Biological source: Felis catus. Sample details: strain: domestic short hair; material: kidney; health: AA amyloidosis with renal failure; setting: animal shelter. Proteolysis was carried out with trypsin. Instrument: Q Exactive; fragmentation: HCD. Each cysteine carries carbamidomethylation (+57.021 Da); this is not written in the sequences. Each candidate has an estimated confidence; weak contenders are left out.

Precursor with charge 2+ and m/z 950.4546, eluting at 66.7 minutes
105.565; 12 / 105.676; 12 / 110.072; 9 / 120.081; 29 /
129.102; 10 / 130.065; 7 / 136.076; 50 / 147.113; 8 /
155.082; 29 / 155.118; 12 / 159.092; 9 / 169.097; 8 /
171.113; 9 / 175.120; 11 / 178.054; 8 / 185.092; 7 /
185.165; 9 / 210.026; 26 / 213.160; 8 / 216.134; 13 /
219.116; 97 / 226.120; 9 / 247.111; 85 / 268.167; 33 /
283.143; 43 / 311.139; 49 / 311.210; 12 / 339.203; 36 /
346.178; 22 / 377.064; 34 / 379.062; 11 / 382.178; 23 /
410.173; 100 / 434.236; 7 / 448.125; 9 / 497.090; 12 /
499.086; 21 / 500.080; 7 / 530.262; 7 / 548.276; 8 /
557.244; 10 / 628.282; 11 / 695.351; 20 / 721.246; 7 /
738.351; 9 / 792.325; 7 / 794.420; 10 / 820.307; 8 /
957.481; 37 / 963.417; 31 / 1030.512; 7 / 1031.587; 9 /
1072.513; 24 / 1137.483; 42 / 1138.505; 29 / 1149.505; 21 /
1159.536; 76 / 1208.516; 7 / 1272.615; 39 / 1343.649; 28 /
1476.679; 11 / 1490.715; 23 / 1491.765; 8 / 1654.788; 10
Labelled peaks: {"y1": 175.120, "y4": 434.236, "y5": 548.276, "y6": 695.351, "y7": 794.420, "y8": 957.481, "y9": 1072.513, "y10": 1159.536, "y11": 1272.615, "y12": 1343.649, "y13": 1490.715, "b2": 247.111, "b3": 410.173, "b4": 557.244, "b5": 628.282, "y5-H2O": 530.262, "b3-CH4SO": 346.178, "a2": 219.116, "a3": 382.178, "int. YF-CO": 283.143, "int. YF": 311.139, "immonium F": 120.081, "immonium Y": 136.076}
Leading candidate: M[+15.9949]VYFAISDYVFNTASR
Confidence in the match: 99%
Mods: oxidation on M1
Theoretical neutral mass: 1898.8873 Da
Mass error: +3.9 ppm
Backbone bonds with an ion: 12 of 15
Taxon: Felis catus
Measured neutral mass: 1898.895 Da
Order not fixed by the main ion series: M1-V2, T13-S15